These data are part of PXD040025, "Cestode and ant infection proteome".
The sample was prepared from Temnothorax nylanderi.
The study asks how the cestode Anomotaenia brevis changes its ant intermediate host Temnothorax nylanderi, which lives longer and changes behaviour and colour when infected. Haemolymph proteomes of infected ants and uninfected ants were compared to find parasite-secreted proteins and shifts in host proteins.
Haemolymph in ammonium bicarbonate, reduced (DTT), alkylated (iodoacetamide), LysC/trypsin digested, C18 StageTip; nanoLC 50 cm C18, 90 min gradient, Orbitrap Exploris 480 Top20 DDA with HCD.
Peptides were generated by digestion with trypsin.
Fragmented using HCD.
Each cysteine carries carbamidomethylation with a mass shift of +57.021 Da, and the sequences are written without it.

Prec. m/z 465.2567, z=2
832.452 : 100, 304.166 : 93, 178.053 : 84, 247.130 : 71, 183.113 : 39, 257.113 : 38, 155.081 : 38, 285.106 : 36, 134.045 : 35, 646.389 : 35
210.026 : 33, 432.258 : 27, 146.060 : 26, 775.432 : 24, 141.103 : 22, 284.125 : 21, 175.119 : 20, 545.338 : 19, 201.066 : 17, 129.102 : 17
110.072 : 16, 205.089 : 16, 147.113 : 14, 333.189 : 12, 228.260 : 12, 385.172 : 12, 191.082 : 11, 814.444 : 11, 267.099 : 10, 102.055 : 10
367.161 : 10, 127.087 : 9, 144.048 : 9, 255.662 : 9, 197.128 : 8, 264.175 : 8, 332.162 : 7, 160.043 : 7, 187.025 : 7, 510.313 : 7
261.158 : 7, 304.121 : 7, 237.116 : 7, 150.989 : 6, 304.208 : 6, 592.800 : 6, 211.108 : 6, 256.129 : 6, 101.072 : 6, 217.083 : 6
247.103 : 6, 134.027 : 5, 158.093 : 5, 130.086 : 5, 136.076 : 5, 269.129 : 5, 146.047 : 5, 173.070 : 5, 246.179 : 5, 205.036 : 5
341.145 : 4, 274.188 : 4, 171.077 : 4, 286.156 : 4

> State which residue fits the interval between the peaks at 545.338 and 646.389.
The gap is 101.051, which matches threonine (T), residue mass 101.048.

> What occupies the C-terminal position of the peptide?
Arginine, i.e. R.

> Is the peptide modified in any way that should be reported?
No, there is none to report.

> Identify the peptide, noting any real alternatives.
PGETIVGTR [near certain, 99%]

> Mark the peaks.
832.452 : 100 y(8), 304.166 : 93 n/a, 178.053 : 84 n/a, 247.130 : 71 n/a, 183.113 : 39 n/a, 257.113 : 38 n/a, 155.081 : 38 b(2), 285.106 : 36 n/a, 134.045 : 35 n/a, 646.389 : 35 y(6)
210.026 : 33 n/a, 432.258 : 27 y(4), 146.060 : 26 n/a, 775.432 : 24 y(7), 141.103 : 22 n/a, 284.125 : 21 b(3), 175.119 : 20 y(1), 545.338 : 19 y(5), 201.066 : 17 n/a, 129.102 : 17 n/a
110.072 : 16 n/a, 205.089 : 16 n/a, 147.113 : 14 n/a, 333.189 : 12 y(3), 228.260 : 12 n/a, 385.172 : 12 b(4), 191.082 : 11 n/a, 814.444 : 11 y(8)-H2O, 267.099 : 10 n/a, 102.055 : 10 immonium E
367.161 : 10 b(4)-H2O, 127.087 : 9 a(2), 144.048 : 9 n/a, 255.662 : 9 n/a, 197.128 : 8 n/a, 264.175 : 8 n/a, 332.162 : 7 n/a, 160.043 : 7 n/a, 187.025 : 7 n/a, 510.313 : 7 n/a
261.158 : 7 n/a, 304.121 : 7 n/a, 237.116 : 7 n/a, 150.989 : 6 n/a, 304.208 : 6 n/a, 592.800 : 6 n/a, 211.108 : 6 n/a, 256.129 : 6 a(3), 101.072 : 6 n/a, 217.083 : 6 n/a
247.103 : 6 n/a, 134.027 : 5 n/a, 158.093 : 5 y(1)-NH3, 130.086 : 5 n/a, 136.076 : 5 n/a, 269.129 : 5 n/a, 146.047 : 5 n/a, 173.070 : 5 n/a, 246.179 : 5 n/a, 205.036 : 5 n/a
341.145 : 4 n/a, 274.188 : 4 n/a, 171.077 : 4 n/a, 286.156 : 4 n/a